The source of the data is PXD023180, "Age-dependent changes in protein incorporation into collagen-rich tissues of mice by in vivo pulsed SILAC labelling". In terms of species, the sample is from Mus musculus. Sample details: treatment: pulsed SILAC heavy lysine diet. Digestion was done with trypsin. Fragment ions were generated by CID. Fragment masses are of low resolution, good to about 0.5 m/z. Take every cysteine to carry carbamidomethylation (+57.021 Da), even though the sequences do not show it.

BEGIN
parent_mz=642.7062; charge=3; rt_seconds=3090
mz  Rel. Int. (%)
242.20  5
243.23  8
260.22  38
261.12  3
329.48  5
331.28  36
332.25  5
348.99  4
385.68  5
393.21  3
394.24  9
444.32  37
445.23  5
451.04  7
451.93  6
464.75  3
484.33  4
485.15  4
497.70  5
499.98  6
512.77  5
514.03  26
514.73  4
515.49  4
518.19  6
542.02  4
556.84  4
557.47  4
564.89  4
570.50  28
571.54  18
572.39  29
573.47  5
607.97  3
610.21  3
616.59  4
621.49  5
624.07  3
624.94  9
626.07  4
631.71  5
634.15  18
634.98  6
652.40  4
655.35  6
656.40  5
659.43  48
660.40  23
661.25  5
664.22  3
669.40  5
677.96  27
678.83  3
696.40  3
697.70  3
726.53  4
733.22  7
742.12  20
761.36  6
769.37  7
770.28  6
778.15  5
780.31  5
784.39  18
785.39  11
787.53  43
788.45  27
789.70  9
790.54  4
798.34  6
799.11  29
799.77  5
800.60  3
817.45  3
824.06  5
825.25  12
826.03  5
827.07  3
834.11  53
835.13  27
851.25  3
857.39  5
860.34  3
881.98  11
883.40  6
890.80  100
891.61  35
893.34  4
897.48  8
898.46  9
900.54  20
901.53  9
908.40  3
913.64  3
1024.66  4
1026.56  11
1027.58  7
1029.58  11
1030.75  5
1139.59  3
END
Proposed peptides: {"RTVQGLEIELQSQLALK": 0.99}
Calculated mass: 1925.0946 Da
Matched intensity: 61%
Cleavages seen: 11 of 16
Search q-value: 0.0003
Protein: Keratin, type I cytoskeletal 10 (Krt10, P02535)
Taxon: Mus musculus
Observed mass: 1925.097 Da
Order not fixed by the main ion series: R1-L6
Assignments:
- y2-H2O, 242.20
- b4++ or y2-NH3, 243.23
- y2, 260.22
- y3, 331.28
- y7++, 394.24
- y4, 444.32
- y4 isotope, 445.23
- b9++, 514.03
- b10++, 570.50
- y5, 572.39
- y5 isotope, 573.47
- b6, 655.35
- y6, 659.43
- y6 isotope, 660.40
- b12++, 677.96
- b13++, 742.12
- b7, 784.39
- y7, 787.53
- y7 isotope, 788.45
- b15++, 834.11
- b16-NH3++ or b16-H2O++, 881.98
- b16++, 890.80
- b8, 897.48
- y8, 900.54
- y8 isotope, 901.53
- b9, 1026.56
- b9 isotope, 1027.58
- y9, 1029.58
- y9 isotope, 1030.75
- b10, 1139.59